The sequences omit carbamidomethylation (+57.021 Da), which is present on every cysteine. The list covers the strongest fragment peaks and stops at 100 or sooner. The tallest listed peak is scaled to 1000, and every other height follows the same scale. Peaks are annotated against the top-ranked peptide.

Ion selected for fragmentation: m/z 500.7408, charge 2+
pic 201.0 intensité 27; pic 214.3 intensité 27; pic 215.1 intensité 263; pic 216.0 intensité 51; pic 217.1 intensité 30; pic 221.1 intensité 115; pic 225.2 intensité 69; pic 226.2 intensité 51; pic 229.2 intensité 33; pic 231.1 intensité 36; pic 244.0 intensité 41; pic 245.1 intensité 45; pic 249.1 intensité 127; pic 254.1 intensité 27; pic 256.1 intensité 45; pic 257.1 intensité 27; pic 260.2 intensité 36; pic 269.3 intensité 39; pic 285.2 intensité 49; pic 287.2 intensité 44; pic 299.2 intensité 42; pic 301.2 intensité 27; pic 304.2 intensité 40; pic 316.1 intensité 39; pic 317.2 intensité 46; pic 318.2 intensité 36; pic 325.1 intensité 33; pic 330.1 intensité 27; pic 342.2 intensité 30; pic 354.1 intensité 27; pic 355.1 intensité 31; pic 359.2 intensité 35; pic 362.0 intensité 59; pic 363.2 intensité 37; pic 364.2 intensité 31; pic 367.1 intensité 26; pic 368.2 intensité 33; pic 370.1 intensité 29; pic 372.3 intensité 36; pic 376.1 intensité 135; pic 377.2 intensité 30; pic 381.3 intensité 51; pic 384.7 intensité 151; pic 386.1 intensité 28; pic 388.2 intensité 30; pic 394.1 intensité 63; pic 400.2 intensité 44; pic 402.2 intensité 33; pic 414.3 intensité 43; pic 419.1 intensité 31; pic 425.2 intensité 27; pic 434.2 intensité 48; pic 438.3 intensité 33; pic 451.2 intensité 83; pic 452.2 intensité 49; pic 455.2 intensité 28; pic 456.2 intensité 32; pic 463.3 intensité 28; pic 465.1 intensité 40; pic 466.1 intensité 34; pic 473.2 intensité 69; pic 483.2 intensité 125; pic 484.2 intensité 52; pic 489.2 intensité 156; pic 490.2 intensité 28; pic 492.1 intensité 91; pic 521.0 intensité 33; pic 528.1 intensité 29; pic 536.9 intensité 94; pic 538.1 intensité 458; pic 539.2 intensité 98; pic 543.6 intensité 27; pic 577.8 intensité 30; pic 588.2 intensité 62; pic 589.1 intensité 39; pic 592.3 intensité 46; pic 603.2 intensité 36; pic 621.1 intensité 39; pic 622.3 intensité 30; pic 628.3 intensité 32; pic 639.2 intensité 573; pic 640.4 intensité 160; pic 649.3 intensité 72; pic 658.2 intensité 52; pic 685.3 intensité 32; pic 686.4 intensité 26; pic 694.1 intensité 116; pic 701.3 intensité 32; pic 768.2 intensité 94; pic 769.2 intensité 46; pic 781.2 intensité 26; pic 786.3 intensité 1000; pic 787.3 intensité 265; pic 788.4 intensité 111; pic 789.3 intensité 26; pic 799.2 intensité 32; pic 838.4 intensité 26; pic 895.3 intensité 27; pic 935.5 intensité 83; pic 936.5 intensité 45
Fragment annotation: 451.2 = y3 +FER | 538.1 = y4 +S | 639.2 = y5 +T | 786.3 = y6 +F | 215.1 = b2 +DV | 362.0 = b3 +F | 768.2 = y6-H2O | 384.7 = y6-H2O^2+ | 539.2 = y4 13C | 640.4 = y5 13C | 787.3 = y6 13C
Candidate peptides:
1. DVFTSFER	0.99
PTMs: none; Monoisotopic mass: 999.4662 Da; Backbone bonds with an ion: 4 of 7; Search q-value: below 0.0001; From protein: Heme chaperone HemW (hemW, P54304); Position in protein: 139-146; Observed mass: 999.467 Da; Residues the ladder does not order: D1-V2, F6-R8

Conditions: Taxonomy: Bacillus subtilis subsp. subtilis NCIB 3610 = ATCC 6051 = DSM 10. Recorded for this sample: strain: NCIB 3610; material: pellicle biofilm cells; time: 28 h. The enzyme used for digestion was trypsin. Fragmentation by HCD. MS2 resolution: low (0.5 m/z tolerance).